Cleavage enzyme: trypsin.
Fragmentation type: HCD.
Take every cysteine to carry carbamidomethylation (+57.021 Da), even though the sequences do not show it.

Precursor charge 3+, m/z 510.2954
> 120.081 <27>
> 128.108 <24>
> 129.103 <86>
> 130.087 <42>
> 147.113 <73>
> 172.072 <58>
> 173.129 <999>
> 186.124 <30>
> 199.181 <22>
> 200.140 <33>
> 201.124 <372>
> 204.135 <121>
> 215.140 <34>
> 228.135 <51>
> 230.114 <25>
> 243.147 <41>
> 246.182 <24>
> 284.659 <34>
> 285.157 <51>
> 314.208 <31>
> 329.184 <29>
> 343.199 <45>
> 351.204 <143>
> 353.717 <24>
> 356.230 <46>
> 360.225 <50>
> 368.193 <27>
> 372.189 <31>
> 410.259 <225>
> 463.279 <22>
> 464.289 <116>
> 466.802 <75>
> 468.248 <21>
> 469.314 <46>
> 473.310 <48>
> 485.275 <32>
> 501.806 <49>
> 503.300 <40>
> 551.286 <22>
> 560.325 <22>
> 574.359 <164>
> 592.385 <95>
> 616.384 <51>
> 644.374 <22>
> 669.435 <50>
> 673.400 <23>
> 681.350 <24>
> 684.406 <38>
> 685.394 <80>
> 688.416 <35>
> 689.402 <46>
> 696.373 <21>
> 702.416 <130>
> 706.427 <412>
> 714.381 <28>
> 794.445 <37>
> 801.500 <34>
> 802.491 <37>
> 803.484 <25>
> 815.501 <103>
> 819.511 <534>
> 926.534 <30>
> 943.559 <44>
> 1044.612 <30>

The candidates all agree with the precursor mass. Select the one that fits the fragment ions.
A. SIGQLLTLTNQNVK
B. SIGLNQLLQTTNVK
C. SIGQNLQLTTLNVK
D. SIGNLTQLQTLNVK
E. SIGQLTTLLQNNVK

It is D, SIGNLTQLQTLNVK. Matching the b and y ions to the spectrum gives 4 for A, 6 for B, 6 for C, 13 for D and 4 for E.

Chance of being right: 0.99
Assignments: y1-H2O 129.10 | y1-NH3 130.09 | y1 147.11 | internal GN 172.07 | a2 173.13 | internal NL-CO 200.14 | b2 201.12 | internal LT 215.14 | internal NL 228.14 | internal TQ 230.11 | y2 246.18 | internal IGN 285.16 | internal NLT 329.18 | y3-NH3 343.20 | y3 360.23 | b4 372.19 | y8-H2O++ 463.28 | b5-NH3 468.25 | y4 473.31 | b5 485.28 | y5 574.36 | y6-H2O 684.41 | y6-NH3 685.39 | b7-H2O 696.37 | y6 702.42 | b7 714.38 | y7 815.50 | y8-NH3 926.53 | y8 943.56 | y9 1044.61